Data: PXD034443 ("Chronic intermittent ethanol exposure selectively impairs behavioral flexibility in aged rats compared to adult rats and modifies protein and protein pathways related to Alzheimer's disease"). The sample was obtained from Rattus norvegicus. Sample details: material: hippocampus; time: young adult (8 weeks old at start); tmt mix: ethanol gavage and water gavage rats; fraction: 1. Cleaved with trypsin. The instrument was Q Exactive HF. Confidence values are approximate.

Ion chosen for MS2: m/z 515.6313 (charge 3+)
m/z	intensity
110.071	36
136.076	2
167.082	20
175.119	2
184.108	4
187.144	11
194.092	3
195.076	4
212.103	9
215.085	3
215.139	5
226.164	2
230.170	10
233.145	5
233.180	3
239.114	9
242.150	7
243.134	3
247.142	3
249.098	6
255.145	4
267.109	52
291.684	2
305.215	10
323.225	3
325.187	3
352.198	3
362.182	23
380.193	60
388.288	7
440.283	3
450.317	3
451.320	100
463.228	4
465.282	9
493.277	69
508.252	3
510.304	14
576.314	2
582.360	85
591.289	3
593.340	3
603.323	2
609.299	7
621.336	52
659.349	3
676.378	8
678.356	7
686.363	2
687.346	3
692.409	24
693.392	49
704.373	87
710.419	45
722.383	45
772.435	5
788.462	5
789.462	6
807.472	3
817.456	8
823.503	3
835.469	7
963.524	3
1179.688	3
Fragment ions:
mz,ion
451.32,y1
226.16,y1^2
582.36,y2
291.68,y2^2
710.42,y3
823.50,y4
267.11,b2
380.19,b3
493.28,b4
247.14,b4^2
621.34,b5
722.38,b6
835.47,b7
963.52,b8
692.41,y3-18
693.39,y3-17
249.10,b2-18
362.18,b3-18
603.32,b5-18
704.37,b6-18
817.46,b7-18
239.11,a2
352.20,a3
465.28,a4
593.34,a5
807.47,a7
187.14,int. TL-28
215.14,int. TL
242.15,int. IQ
243.13,int. EI
110.07,immonium H
305.22,cleaved tag
Putative IDs: {"HEIIQTLQMK[TMTpro]": "confident"}
Elemental formula: C62[13C]7H118N16[15N]2O19S
Calculated monoisotopic mass: 1543.8717 Da
Share of listed intensity explained: 83%
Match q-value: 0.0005
Protein: Methanethiol oxidase (Selenbp1, Q8VIF7)
Location: 236-245
Protein's organism: Rattus norvegicus
Residues whose order the peaks leave open: H1-E2